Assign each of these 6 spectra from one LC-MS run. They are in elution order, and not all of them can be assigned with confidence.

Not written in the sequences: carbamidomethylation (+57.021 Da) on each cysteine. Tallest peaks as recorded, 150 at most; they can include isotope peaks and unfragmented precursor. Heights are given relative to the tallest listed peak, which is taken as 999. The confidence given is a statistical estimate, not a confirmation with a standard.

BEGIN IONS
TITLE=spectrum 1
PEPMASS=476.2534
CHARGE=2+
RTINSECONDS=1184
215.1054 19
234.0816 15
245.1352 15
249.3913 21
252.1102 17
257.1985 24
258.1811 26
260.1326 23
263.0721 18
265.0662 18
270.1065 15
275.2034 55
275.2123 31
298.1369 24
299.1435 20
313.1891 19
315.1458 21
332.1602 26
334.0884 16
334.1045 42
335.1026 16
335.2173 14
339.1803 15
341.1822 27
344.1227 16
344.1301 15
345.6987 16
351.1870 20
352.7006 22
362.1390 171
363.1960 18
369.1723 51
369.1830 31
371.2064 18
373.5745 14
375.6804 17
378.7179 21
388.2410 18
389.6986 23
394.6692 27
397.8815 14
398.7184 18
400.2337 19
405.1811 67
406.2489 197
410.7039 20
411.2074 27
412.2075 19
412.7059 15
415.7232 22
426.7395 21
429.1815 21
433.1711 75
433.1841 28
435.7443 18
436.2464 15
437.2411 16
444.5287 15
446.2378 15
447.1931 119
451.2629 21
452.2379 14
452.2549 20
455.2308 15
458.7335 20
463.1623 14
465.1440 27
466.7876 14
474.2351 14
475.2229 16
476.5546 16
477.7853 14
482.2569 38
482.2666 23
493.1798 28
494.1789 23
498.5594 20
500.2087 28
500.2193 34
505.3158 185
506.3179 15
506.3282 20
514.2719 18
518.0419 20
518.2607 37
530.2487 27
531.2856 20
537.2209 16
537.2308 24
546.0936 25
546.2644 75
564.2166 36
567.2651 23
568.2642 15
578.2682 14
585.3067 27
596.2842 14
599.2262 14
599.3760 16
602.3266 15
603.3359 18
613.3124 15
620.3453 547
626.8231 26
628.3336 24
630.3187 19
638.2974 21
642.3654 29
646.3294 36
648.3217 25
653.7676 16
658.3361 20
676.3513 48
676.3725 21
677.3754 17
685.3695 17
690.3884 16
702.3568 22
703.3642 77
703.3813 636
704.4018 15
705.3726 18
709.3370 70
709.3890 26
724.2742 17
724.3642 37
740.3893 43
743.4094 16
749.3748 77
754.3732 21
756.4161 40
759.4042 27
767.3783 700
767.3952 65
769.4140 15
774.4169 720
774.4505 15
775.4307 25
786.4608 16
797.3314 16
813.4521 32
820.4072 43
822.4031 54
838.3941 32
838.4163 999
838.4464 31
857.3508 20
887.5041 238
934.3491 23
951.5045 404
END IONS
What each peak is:
257.1985,y2-H2O+
258.1811,y2-NH3+
263.0721,int(M(+15.99)D)
275.2034,y2+
332.1602,b3+
334.1045,int(AM(+15.99)D)
362.1390,int(M(+15.99)DV)
375.6804,y6-NH3++
388.2410,y3-H2O+
406.2489,y3+
410.7039,y7-H2O++
429.1815,b4-H2O+
447.1931,b4+
474.2351,int(DVMK)
493.1798,int(M(+15.99)DVM)
505.3158,y4+
506.3179,y4+ isotope
518.2607,a5+
546.2644,b5+
602.3266,y5-H2O+
620.3453,y5+
703.3813,y6-CH4SO+
749.3748,y6-H2O+
767.3783,y6+
774.4169,y7-CH4SO+
820.4072,y7-H2O+
838.4163,y7+
951.5045,precursor+
Possible sequences:
1. LAM(+15.99)DVMKK (confident)
Formula: C40H74N10O12S2
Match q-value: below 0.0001

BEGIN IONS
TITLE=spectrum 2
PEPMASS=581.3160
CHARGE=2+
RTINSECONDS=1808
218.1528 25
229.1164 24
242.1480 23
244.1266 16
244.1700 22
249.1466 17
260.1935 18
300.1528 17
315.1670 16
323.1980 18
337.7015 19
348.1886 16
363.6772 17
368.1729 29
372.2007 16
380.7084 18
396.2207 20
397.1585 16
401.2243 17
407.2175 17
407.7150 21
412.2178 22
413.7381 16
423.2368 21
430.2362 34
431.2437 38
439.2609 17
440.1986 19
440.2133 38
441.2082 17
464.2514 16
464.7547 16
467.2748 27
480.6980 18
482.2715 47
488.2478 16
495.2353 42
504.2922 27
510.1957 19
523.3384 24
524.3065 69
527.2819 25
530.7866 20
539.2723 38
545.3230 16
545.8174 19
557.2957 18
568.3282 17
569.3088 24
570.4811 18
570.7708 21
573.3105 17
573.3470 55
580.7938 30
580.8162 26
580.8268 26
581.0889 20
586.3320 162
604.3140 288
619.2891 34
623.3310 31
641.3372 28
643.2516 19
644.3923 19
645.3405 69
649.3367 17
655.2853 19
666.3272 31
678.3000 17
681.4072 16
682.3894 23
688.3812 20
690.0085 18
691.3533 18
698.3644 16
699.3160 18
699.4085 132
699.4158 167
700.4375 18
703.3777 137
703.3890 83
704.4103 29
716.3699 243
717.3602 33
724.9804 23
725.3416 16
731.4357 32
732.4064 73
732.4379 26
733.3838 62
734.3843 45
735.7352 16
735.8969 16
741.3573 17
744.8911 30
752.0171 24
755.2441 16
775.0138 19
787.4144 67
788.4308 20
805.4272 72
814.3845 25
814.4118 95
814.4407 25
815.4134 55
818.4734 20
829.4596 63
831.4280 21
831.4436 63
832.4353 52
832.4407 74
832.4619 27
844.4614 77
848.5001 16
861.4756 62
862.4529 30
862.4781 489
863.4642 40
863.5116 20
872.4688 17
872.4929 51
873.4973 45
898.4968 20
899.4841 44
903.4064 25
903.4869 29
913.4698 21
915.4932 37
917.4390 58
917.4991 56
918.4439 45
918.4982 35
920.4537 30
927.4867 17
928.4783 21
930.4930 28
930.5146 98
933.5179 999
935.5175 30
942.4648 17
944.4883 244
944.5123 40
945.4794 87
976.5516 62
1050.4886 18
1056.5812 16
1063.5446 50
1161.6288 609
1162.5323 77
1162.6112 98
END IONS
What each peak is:
218.1528,y2+
229.1164,b2+
300.1528,b3+
315.1670,y3-H2O+
412.2178,y4-H2O+
423.2368,y7-NH3++
430.2362,y4+
482.2715,int(LRPD)
504.2922,int(AYLR)
568.3282,y5-H2O+
569.3088,y5-NH3+
586.3320,y5+
681.4072,y6-H2O+
682.3894,y6-NH3+
699.4158,y6+
704.4103,a6+
732.4064,b6+
829.4596,b7+
844.4614,y7-H2O+
862.4781,y7+
933.5179,y8+
944.4883,b8+
1161.6288,precursor+
Possible sequences:
1. DIAYLRPDAK (confident)
Formula: C52H84N14O16
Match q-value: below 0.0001
Likely also present: ETVQVSCLPK (2+, m/z 580.80): b5+ 557.2957, y5+ 604.3140, y6+ 703.3777, y7+ 831.4436, b8+ 917.4390, y8+ 930.5146

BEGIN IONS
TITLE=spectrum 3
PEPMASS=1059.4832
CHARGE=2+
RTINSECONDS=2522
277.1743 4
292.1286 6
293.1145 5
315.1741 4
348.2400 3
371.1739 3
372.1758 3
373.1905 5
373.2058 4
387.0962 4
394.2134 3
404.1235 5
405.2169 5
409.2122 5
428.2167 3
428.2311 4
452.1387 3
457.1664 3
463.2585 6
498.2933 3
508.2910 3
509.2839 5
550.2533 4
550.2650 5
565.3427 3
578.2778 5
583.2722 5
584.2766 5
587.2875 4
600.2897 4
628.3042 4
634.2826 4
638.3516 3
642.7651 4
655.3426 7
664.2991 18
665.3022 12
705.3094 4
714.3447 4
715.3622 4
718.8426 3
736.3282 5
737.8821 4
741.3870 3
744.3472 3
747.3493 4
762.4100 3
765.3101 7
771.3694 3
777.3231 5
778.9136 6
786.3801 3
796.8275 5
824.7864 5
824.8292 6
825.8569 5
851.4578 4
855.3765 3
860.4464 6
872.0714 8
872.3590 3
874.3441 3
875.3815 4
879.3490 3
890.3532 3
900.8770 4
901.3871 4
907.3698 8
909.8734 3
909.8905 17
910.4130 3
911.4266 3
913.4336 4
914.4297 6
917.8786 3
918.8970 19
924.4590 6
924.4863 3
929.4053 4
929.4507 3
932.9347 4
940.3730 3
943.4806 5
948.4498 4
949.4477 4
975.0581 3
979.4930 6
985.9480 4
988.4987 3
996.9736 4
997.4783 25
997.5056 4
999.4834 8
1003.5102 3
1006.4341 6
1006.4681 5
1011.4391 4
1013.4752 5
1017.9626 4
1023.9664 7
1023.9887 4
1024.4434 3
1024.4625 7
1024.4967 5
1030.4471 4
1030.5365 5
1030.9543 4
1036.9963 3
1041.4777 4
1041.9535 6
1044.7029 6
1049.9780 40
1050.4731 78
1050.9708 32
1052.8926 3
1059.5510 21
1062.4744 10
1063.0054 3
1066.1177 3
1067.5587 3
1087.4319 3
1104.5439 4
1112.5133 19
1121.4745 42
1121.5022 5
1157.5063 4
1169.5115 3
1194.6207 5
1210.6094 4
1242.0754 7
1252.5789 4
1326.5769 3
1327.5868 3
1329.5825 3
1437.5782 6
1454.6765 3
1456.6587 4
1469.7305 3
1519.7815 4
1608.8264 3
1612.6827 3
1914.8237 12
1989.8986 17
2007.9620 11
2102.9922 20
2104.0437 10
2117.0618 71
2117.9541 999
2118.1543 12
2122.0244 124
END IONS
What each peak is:
293.1145,b2+
409.2122,y3+
550.2533,b4+
655.3426,y5+
664.2991,b5+
665.3022,b5+ isotope
718.8426,y12-H2O++
786.3801,y6+
796.8275,b13-H2O++
855.3765,b14++
890.3532,b7-NH3+
907.3698,b7+
913.4336,y15++
985.9480,y16-H2O++
997.4783,y8+
1006.4341,b8+
1050.4731,precursor-H2O++
1050.9708,precursor-H2O++ isotope
1112.5133,y9+
1121.4745,b9+
1454.6765,y12+
2117.9541,precursor+
Possible sequences:
1. EYKENQDVDPNMFVFDK (possible)

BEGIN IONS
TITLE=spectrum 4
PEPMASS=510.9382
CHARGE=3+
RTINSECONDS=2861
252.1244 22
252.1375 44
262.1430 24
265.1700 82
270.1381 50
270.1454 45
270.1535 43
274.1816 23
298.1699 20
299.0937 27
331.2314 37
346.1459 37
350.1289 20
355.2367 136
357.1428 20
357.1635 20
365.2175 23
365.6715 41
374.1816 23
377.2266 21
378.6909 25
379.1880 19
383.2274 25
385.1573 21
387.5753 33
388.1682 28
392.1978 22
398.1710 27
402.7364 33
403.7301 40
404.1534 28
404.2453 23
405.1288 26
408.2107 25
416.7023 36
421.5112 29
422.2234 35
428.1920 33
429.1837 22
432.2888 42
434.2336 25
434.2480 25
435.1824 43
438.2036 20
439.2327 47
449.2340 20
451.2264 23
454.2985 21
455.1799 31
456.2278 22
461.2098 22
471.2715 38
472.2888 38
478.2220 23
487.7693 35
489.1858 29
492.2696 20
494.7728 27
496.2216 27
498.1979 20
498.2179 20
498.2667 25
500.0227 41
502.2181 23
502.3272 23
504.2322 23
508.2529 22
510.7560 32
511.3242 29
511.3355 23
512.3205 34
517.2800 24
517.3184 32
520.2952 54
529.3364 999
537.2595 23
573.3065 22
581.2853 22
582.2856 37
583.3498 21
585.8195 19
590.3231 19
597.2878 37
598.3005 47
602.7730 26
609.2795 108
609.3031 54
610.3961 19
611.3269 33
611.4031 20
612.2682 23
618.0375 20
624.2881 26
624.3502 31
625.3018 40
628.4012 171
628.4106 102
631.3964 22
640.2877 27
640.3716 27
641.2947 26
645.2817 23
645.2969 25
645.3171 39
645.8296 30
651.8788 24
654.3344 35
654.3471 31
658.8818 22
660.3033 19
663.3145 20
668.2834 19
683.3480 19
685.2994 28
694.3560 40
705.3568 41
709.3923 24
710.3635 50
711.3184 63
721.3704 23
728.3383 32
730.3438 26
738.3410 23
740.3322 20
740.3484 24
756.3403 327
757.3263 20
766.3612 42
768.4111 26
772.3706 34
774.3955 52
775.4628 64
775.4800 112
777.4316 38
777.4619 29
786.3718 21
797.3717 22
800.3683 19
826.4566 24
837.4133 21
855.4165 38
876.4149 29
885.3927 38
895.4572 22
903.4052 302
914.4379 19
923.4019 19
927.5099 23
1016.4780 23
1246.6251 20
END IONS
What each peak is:
265.1700,y5++
270.1454,int(PTA)
331.2314,y3+
357.1635,b3-H2O+
383.2274,int(PTAL)
432.2888,y4+
529.3364,y5+
609.2795,b5+
610.3961,y6-H2O+
628.4012,y6+
728.3383,a6+
738.3410,b6-H2O+
756.3403,b6+
775.4628,y7+
885.3927,b7-H2O+
903.4052,b7+
Possible sequences:
1. MKDYAFFVPTALK (confident)
Formula: C74H111N15O18S
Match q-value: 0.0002

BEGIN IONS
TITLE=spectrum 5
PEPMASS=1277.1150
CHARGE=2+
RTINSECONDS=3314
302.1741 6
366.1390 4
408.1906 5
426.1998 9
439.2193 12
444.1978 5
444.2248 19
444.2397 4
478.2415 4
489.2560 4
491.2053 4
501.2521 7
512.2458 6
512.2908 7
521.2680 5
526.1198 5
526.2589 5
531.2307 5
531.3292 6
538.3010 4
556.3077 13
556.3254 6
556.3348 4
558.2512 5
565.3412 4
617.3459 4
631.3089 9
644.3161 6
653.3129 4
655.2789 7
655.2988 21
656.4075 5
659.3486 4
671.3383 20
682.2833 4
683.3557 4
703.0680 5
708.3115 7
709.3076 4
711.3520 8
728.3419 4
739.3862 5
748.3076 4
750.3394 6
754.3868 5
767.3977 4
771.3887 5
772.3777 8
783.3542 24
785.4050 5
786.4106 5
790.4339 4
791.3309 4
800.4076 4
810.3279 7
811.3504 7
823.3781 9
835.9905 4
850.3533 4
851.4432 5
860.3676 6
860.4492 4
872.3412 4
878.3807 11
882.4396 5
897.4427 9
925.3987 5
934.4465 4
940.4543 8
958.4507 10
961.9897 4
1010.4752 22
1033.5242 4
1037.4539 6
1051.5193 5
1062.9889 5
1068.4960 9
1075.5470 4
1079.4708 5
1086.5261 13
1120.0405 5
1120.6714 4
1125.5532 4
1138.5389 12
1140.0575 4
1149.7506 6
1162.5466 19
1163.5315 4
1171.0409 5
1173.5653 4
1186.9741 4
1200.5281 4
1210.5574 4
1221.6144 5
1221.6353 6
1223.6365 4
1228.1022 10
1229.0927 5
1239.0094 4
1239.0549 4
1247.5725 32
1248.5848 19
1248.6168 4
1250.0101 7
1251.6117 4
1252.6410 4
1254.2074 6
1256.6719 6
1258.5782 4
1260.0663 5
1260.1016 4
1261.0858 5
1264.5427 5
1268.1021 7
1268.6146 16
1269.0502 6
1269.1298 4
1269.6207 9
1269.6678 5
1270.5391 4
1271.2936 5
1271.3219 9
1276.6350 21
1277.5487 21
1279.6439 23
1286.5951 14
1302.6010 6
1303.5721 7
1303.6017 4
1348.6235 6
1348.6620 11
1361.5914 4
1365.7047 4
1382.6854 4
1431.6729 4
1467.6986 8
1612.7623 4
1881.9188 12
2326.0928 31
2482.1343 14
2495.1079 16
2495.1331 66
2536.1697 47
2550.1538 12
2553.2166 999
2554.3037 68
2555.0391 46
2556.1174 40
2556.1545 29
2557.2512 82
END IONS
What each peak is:
426.1998,b4-NH3+
439.2193,y3+
538.3010,b5-H2O+
556.3077,b5+
655.2988,y5+
671.3383,b6+
772.3777,b7+
783.3542,y6+
940.4543,b8-H2O+
1010.4752,y8+
1086.5261,b9+
1120.0405,y18++
1138.5389,y9+
1173.5653,b10+
1251.6117,y10+
1268.1021,precursor-H2O++
1268.6146,precursor-NH3++
1302.6010,b11+
1303.6017,b11+ isotope
1467.6986,y12+
1881.9188,b16-NH3+
2326.0928,y19+
2553.2166,precursor+
Possible sequences:
1. LNSQIDTWQSELQNLQSEYEK (probable)
Formula: C110H169N29O41
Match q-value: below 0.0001

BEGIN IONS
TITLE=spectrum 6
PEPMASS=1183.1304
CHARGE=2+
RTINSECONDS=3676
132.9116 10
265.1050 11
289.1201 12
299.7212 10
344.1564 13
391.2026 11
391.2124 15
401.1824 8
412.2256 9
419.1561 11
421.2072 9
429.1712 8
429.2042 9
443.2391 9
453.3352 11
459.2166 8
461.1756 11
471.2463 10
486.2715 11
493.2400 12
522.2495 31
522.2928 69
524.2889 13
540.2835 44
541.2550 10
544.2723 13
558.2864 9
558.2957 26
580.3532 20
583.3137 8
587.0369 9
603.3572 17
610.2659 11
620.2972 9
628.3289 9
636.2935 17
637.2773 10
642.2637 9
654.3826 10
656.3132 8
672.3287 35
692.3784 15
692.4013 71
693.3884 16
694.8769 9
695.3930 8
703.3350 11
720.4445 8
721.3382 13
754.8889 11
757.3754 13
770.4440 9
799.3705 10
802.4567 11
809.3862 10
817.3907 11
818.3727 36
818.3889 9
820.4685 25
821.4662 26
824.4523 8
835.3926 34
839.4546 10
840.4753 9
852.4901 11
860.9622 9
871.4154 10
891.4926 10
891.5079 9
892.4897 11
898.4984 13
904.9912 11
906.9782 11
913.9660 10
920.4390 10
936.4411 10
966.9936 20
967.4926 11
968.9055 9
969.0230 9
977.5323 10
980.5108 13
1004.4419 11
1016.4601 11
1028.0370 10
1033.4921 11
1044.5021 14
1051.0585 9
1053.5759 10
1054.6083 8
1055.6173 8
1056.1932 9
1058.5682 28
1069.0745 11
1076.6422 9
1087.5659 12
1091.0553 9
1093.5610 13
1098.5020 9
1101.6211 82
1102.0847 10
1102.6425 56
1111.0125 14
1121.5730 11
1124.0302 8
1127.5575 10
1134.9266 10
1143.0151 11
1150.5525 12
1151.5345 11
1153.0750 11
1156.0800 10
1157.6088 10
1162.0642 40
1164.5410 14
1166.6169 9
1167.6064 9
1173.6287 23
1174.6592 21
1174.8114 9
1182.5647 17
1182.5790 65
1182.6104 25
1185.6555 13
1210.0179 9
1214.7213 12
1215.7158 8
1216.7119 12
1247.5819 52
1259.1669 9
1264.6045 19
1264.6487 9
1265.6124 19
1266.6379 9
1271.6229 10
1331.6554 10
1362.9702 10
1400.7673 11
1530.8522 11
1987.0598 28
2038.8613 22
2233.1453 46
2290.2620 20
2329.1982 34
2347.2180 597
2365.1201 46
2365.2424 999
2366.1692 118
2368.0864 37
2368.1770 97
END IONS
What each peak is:
344.1564,b3+
522.2928,y4+
540.2835,b5-H2O+
541.2550,b5-NH3+
558.2957,b5+
672.3287,b6+
692.4013,y6+
802.4567,y7-H2O+
817.3907,b7-H2O+
818.3727,b7-NH3+
818.3889,b7-H2O+ isotope
820.4685,y7+
821.4662,y7+ isotope
835.3926,b7+
891.4926,y8+
892.4897,y8+ isotope
936.4411,b8+
977.5323,b18-H2O++
1051.0585,b19-H2O++
1101.6211,y10+
1151.5345,b10+
1214.7213,y11+
1215.7158,y11+ isotope
1247.5819,b11-NH3+
1264.6045,b11+
1265.6124,b11+ isotope
1530.8522,y14+
2365.2424,precursor+
Possible sequences:
1. QTNTINYTTNLPLAQGIKFDL (confident)
Formula: C106H169N27O34
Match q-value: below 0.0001

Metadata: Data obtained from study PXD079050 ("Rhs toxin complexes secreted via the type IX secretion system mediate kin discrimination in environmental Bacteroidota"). Species: Chryseobacterium nematophagum. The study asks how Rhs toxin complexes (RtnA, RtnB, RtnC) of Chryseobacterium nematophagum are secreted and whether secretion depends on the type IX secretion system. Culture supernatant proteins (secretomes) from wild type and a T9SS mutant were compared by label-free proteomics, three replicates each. Sample conditions: material: culture supernatant (secreted proteins); time: overnight culture; extract: TCA precipitation. Cleaved with trypsin. The peptides were measured on timsTOF HT.